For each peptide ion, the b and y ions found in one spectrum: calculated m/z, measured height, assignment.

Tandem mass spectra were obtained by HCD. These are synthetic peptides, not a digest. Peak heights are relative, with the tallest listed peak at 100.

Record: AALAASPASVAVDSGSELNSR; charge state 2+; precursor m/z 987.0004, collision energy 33
```text
143.08:5.7 (b2)
175.12:6.7 (y1)
256.17:58.6 (b3)
262.15:6.2 (y2)
327.20:41.9 (b4)
376.19:6.4 (y3)
398.24:15.0 (b5)
485.27:12.7 (b6)
489.28:11.0 (y4)
618.32:3.4 (y5)
653.36:2.9 (b8)
705.35:3.4 (y6)
744.87:7.0 (y15^2+)
762.37:12.7 (y7)
849.41:61.1 (y8)
964.43:42.3 (y9)
1063.50:30.3 (y10)
1134.54:61.2 (y11)
1233.61:15.9 (y12)
1320.64:23.9 (y13)
1391.68:11.4 (y14)
1488.73:100.0 (y15)
1575.76:30.7 (y16)
1646.80:15.1 (y17)
1717.84:4.8 (y18)
```

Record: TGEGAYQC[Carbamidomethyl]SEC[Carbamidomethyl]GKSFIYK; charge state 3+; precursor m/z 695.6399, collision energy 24
```text
147.11:6.8 (y1)
159.08:36.3 (b2)
288.12:25.5 (b3)
310.18:7.6 (y2)
345.14:5.0 (b4)
416.18:11.4 (b5)
501.76:3.4 (y8^2+)
570.33:3.8 (y4)
579.24:4.9 (b6)
609.79:5.2 (y10^2+)
689.81:26.1 (y11^2+)
753.84:29.9 (y12^2+)
835.37:81.4 (y13^2+)
870.89:24.7 (y14^2+)
899.40:100.0 (y15^2+)
963.92:36.4 (y16^2+)
992.43:29.2 (y17^2+)
1218.58:4.2 (y10)
```

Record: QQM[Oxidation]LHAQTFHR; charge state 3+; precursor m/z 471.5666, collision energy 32
```text
175.12:96.2 (y1)
230.13:8.3 (y3^2+)
257.12:5.0 (b2)
280.65:4.3 (y4^2+)
312.18:54.6 (y2)
327.66:2.6 (b5^2+)
344.68:3.0 (y5^2+)
380.20:17.0 (y6^2+)
427.20:5.2 (b7^2+)
448.73:91.4 (y7^2+)
459.25:65.0 (y3)
505.27:26.1 (y8^2+)
560.29:100.0 (y4)
578.79:38.6 (y9^2+)
688.35:57.1 (y5)
759.39:85.3 (y6)
896.45:18.9 (y7)
```

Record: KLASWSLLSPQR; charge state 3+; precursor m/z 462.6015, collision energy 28
```text
175.12:6.9 (y1)
200.62:17.7 (y3^2+)
242.19:0.5 (b2)
244.13:9.0 (y4^2+)
293.67:0.4 (b5^2+)
300.68:2.3 (y5^2+)
303.18:4.1 (y2)
313.22:1.6 (b3)
337.19:1.6 (b6^2+)
400.23:56.0 (y3)
450.27:0.6 (b8^2+)
487.26:100.0 (y4)
493.79:1.6 (b9^2+)
586.33:5.4 (b5)
600.35:65.2 (y5)
673.37:31.5 (b6)
713.43:11.8 (y6)
786.45:48.5 (b7)
800.46:3.1 (y7)
899.53:8.0 (b8)
986.57:0.5 (b9)
```

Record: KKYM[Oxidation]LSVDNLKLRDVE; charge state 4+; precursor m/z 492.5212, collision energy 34
```text
129.10:85.4 (b2^2+)
148.06:41.6 (y1)
247.13:3.4 (y2)
257.20:2.5 (b2)
340.69:1.5 (b5^2+)
380.22:11.2 (y6^2+)
384.21:3.4 (b6^2+)
420.26:4.7 (b3)
429.90:1.6 (y11^3+)
433.74:2.2 (b7^2+)
436.76:8.3 (y7^2+)
491.26:10.2 (b8^2+)
493.79:26.4 (y8^2+)
518.26:20.5 (y4)
548.28:7.5 (b9^2+)
551.30:49.1 (y9^2+)
567.30:2.6 (b4)
574.32:4.4 (b14^3+)
600.83:46.3 (y10^2+)
607.34:2.4 (b15^3+)
613.66:22.1 (y15^3+)
631.34:100.0 (y5)
644.35:78.3 (y11^2+)
700.89:16.9 (y12^2+)
759.44:50.0 (y6)
767.41:2.5 (b6)
774.41:2.9 (y13^2+)
872.52:6.6 (y7)
986.56:3.8 (y8)
1095.55:2.1 (b9)
1101.59:6.8 (y9)
```

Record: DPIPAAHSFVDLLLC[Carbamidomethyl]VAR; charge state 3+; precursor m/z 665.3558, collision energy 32
```text
175.12:26.1 (y1)
213.09:36.9 (b2)
246.16:5.1 (y2)
326.17:32.9 (b3)
345.22:5.3 (y3)
505.26:28.3 (y4)
575.78:13.0 (b11^2+)
618.34:49.7 (y5)
715.38:12.2 (y12^2+)
731.42:23.4 (y6)
750.90:6.4 (y13^2+)
786.42:5.2 (y14^2+)
834.95:100.0 (y15^2+)
844.51:13.0 (y7)
891.49:16.9 (y16^2+)
959.53:26.2 (y8)
1058.60:14.9 (y9)
1150.55:10.2 (b11)
1205.67:8.1 (y10)
1263.64:8.7 (b12)
```

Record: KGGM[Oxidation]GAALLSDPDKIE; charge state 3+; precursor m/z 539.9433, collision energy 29
```text
148.06:26.9 (y1)
186.12:0.5 (b2)
259.62:3.7 (b6^2+)
261.14:4.2 (y2)
295.14:5.5 (b7^2+)
301.16:48.0 (y5^2+)
351.68:9.9 (b8^2+)
358.68:5.9 (y6^2+)
389.24:8.1 (y3)
390.18:0.5 (b4)
402.19:0.5 (y7^2+)
408.23:5.5 (b9^2+)
447.20:1.6 (b5)
451.74:5.1 (b10^2+)
458.73:2.0 (y8^2+)
504.27:5.7 (y4)
509.26:0.5 (b11^2+)
518.24:6.8 (b6)
550.80:1.0 (y10^2+)
589.28:51.1 (b7)
601.32:75.2 (y5)
679.34:1.5 (b14^2+)
702.36:100.0 (b8)
716.35:13.5 (y6)
735.88:7.7 (b15^2+)
803.38:29.4 (y7)
815.44:16.5 (b9)
902.48:2.6 (b10)
916.46:5.0 (y8)
1017.50:9.1 (b11)
1229.58:1.5 (b13)
```

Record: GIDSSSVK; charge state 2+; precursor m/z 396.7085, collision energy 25
```text
147.11:4.1 (y1)
171.11:18.6 (b2)
246.18:1.8 (y2)
286.14:2.7 (b3)
333.21:1.3 (y3)
368.20:2.2 (y7^2+)
373.17:0.3 (b4)
420.25:3.0 (y4)
507.28:12.5 (y5)
622.30:100.0 (y6)
```

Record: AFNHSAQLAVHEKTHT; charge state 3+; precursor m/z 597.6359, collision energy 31
```text
120.07:16.2 (y1)
129.07:24.0 (y2^2+)
219.11:44.2 (b2)
257.12:41.3 (y2)
358.17:15.9 (y3)
376.69:100.0 (y6^2+)
378.67:19.5 (b7^2+)
435.22:22.1 (b8^2+)
470.21:16.7 (b4)
486.27:14.2 (y4)
557.25:15.0 (b5)
615.31:55.3 (y5)
617.83:24.3 (y11^2+)
729.88:60.6 (y13^2+)
752.37:94.7 (y6)
756.34:48.2 (b7)
786.90:55.7 (y14^2+)
836.42:19.9 (b15^2+)
851.44:54.8 (y7)
869.43:43.8 (b8)
922.47:25.8 (y8)
940.46:72.7 (b9)
1039.53:54.8 (b10)
```

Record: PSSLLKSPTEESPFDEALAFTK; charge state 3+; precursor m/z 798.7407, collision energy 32
```text
147.11:44.1 (y1)
185.09:52.0 (b2)
248.16:49.1 (y2)
272.12:24.5 (b3)
357.21:23.1 (b7^2+)
385.21:42.8 (b4)
395.23:48.0 (y3)
466.27:47.9 (y4)
498.29:38.6 (b5)
569.79:100.0 (y10^2+)
579.35:21.5 (y5)
613.31:17.3 (y11^2+)
626.39:16.8 (b6)
650.39:34.8 (y6)
713.42:21.4 (b7)
742.35:19.1 (y13^2+)
779.43:21.2 (y7)
894.46:62.9 (y8)
1041.53:58.4 (y9)
1138.58:89.4 (y10)
1225.61:17.8 (y11)
```

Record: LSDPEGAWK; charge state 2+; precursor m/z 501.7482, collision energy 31
```text
147.11:40.9 (y1)
201.12:43.5 (b2)
316.15:10.3 (b3)
333.19:19.2 (y2)
344.18:24.3 (y6^2+)
401.69:6.9 (y7^2+)
404.23:4.2 (y3)
461.25:22.2 (y4)
590.29:14.5 (y5)
687.35:100.0 (y6)
802.37:39.3 (y7)
889.41:48.9 (y8)
```